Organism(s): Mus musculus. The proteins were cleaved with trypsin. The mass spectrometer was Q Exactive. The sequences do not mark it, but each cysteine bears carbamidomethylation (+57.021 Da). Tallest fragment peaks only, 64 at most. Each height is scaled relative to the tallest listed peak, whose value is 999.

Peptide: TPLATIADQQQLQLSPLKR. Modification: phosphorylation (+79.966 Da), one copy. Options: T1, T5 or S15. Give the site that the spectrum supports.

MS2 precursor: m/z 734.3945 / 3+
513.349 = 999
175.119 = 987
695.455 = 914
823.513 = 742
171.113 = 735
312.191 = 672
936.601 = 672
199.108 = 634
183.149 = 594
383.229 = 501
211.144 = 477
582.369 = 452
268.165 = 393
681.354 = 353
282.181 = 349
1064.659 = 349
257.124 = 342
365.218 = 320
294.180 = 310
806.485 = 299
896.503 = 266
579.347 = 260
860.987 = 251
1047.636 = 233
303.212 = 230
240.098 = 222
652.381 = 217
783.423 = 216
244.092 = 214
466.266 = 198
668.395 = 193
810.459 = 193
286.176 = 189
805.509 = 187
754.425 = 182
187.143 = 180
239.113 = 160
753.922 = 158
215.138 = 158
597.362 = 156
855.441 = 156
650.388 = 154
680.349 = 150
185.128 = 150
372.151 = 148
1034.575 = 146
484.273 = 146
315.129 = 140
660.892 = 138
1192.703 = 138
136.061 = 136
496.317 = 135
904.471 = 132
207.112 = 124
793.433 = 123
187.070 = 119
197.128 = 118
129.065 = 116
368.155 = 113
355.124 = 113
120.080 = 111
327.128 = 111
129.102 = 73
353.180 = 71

On the basis of b7 at 668.395, y5 at 680.349 and b8 at 783.423, the site that fits is S15, not T5. S15 accounts for b2 at 199.108, b3 at 312.191 and b4 at 383.229, which T1 cannot do. The modified residue is S15: TPLATIADQQQLQLS(ph)PLKR.

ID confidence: 98%
Peak annotations:
175.12 → y1
303.21 → y2
513.35 → y4
680.35 → y5
793.43 → y6
1034.58 → y8
199.11 → b2
312.19 → b3
383.23 → b4
484.27 → b5
597.36 → b6
668.40 → b7
783.42 → b8
582.37 → y5-H3PO4
695.46 → y6-H3PO4
823.51 → y7-H3PO4
904.47 → y7-NH3
936.60 → y8-H3PO4
1064.66 → y9-H3PO4
660.89 → y11-H3PO4++
753.92 → y13-H3PO4++
810.46 → y14-H3PO4++
860.99 → y15-H3PO4++
896.50 → y16-H3PO4++
294.18 → b3-H2O
365.22 → b4-H2O
466.27 → b5-H2O
579.35 → b6-H2O
650.39 → b7-H2O
171.11 → a2
183.15 → internal PL-CO
185.13 → internal LA
187.07 → internal AD
187.14 → internal TI-CO
197.13 → internal TI-H2O
211.14 → internal PL
215.14 → internal TI
244.09 → internal DQ
257.12 → internal QQ
268.17 → internal LAT-H2O
282.18 → internal PLA
286.18 → internal LAT
315.13 → internal ADQ
372.15 → internal DQQ
754.43 → y13-H3PO4++ 13C